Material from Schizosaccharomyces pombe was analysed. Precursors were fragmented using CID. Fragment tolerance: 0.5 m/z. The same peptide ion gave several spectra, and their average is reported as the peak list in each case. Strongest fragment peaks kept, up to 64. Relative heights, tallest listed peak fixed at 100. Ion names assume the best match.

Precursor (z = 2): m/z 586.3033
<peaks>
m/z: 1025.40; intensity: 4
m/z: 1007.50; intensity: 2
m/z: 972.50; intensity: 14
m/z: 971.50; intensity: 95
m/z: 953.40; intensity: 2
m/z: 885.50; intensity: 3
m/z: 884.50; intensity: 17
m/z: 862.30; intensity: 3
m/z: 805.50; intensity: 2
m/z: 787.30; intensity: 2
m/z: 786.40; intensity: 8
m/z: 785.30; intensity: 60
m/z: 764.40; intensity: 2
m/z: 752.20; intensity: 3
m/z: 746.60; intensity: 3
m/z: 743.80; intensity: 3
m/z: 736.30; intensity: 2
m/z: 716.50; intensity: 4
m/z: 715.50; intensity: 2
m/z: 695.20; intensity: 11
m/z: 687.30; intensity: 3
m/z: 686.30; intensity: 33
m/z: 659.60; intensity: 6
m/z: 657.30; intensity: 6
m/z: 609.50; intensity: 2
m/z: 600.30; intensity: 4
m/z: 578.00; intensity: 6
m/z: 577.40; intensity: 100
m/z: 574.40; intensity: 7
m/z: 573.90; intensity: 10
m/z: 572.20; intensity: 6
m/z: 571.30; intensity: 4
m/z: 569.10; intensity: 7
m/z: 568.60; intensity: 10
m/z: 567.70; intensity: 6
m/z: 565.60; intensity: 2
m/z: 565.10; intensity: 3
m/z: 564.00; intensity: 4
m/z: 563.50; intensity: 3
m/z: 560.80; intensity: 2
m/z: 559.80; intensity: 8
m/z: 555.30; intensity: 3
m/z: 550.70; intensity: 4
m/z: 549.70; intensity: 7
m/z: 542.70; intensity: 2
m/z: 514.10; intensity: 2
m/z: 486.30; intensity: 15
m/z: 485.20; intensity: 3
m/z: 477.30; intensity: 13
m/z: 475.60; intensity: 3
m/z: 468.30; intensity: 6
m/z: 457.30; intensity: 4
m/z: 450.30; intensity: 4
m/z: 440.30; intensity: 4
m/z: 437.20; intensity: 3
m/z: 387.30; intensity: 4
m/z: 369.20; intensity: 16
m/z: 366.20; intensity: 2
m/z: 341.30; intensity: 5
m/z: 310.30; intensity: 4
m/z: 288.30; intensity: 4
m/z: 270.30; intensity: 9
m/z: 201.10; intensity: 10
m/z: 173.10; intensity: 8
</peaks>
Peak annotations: [(310.30, "y2"), (457.30, "y3"), (572.20, "y4"), (686.30, "y5"), (785.30, "y6"), (884.50, "y7"), (971.50, "y8"), (201.10, "b2"), (387.30, "b4"), (486.30, "b5"), (600.30, "b6"), (1025.40, "b9"), (440.30, "y3-17"), (555.30, "y4-17"), (953.40, "y8-18"), (477.30, "y8-18^2+"), (369.20, "b4-18"), (468.30, "b5-18"), (1007.50, "b9-18"), (173.10, "a2"), (577.40, "parent-18^2+"), (687.30, "y5 isotope"), (786.40, "y6 isotope"), (885.50, "y7 isotope"), (972.50, "y8 isotope")]
Ranked matches:
1) SLSVVNDFYK [0.99]
PTMs: none
Intensity explained: 72%
Cleavages seen: 8 of 9
Protein match: Multistep phosphorelay regulator 1 (mpr1, O94321)
Protein positions: 270-279
Organism: Schizosaccharomyces pombe
Residues whose order the peaks leave open: S1-L2